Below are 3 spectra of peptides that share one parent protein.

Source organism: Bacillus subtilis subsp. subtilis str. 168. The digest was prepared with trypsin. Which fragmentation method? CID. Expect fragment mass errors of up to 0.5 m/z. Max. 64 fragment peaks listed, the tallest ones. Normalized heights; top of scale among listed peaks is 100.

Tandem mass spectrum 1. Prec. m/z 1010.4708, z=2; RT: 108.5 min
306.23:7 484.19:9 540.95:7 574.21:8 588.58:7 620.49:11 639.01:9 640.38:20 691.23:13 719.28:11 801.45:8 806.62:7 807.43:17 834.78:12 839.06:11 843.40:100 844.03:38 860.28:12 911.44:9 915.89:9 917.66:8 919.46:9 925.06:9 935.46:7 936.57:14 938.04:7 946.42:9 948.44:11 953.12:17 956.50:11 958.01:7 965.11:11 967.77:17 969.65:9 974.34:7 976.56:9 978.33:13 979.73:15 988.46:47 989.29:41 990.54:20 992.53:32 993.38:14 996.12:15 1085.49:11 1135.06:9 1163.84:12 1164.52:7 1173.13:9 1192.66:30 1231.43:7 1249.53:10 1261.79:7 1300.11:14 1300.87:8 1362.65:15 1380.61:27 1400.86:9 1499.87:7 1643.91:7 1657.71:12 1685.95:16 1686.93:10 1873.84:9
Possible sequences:
* (carb)-AQAVAGVMGGAESEVQEDTK, 90%
Fragment annotation: 484.19 (b5), 620.49 (y5), 640.38 (b7), 719.28 (y6), 935.46 (y8), 956.50 (b11), 1085.49 (b12), 1192.66 (y11), 1231.43 (y12-H2O), 1249.53 (y12), 1362.65 (y13-H2O), 1380.61 (y13), 1400.86 (b15), 1657.71 (b17), 1873.84 (b19)

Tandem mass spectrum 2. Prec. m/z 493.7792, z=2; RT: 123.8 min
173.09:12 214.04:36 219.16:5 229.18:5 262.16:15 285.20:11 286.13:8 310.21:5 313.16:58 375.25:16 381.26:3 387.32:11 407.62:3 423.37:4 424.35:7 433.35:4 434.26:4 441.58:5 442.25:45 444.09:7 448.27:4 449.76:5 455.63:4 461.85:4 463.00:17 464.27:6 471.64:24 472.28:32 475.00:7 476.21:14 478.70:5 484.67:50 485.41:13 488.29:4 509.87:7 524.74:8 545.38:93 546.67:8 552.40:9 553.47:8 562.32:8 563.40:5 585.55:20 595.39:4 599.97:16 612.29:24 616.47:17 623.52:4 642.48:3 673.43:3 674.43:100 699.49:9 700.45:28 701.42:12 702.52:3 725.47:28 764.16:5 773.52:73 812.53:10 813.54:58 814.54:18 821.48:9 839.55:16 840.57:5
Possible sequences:
* (carb)-GIVEGLLDK, 85%
Fragment annotation: 214.04 (b2), 262.16 (y2), 285.20 (a3), 313.16 (b3), 375.25 (y3), 387.32 (y7^2), 424.35 (b4-H2O), 442.25 (b4), 484.67 (p-H2O^2), 488.29 (y4), 545.38 (y5), 612.29 (b6), 674.43 (y6), 725.47 (b7), 773.52 (y7)

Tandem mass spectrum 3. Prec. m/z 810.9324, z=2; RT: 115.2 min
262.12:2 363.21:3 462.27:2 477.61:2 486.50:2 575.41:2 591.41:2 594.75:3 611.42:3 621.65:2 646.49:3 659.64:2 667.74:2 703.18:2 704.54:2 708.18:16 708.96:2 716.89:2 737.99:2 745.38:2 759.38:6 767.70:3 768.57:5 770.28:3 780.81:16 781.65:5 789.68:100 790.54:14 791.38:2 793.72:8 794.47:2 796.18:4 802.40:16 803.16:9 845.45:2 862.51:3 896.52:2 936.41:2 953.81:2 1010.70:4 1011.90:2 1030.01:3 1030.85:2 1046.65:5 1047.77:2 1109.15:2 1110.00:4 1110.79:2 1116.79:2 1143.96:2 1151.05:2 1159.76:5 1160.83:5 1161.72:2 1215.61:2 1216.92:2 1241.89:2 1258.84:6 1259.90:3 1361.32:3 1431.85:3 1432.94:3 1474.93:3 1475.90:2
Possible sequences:
* (carb)-YPSVTRDIALVTDK, 90%
Fragment annotation: 575.41 (y5), 591.41 (b5), 646.49 (y6), 659.64 (y12^2), 708.18 (y13^2), 845.45 (b7-NH3), 862.51 (b7), 1046.65 (b9), 1047.77 (b9 M+1), 1159.76 (b10), 1258.84 (b11), 1259.90 (b11 M+1), 1474.93 (b13), 1475.90 (b13 M+1)

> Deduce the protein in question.
Phenylalanine--tRNA ligase beta subunit (pheT, P17922).

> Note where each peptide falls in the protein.
AQAVAGVMGGAESEVQEDTK (319-338), GIVEGLLDK (627-635), YPSVTRDIALVTDK (712-725).

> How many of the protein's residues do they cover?
Of 804 residues, they cover 43 (5%).